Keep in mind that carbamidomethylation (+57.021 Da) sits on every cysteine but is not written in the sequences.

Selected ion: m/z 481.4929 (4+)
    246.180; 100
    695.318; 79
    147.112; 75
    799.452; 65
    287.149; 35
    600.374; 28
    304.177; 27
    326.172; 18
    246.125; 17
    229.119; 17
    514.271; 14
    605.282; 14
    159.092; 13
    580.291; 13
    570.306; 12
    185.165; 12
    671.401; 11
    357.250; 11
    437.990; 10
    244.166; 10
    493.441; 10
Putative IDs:
- FRFEDADDKPVEIDVK (highly likely)
Modifications: none; Calculated mass: 1921.9422 Da; Error: +0.2 ppm; Bonds covered: 6 of 15; Source protein: Uncharacterized protein (NVIE_017240, A0A060HKI6); Protein positions: 93-108; Order not fixed by the main ion series: F1-R2, F3-E4, A6-K9, P10-D14
Peak assignments: 147.112 = y1, 229.119 = internal VE, 246.180 = y2, 287.149 = b2-NH3, 304.177 = b2, 326.172 = internal PVE, 570.306 = y10-H2O++, 580.291 = b4, 695.318 = b5, 799.452 = y7

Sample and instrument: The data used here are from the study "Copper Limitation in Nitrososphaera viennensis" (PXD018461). organism=Nitrososphaera viennensis EN76. Sample conditions: strain: EN76; material: cells; treatment: copper limitation (TETA chelator); time: 13 days; extract: TRIzol protein extract. Digested with trypsin. The experiment used Q Exactive Plus as its mass spectrometer. Fragment peaks have been charge-reduced to 1+ wherever their charge could be determined.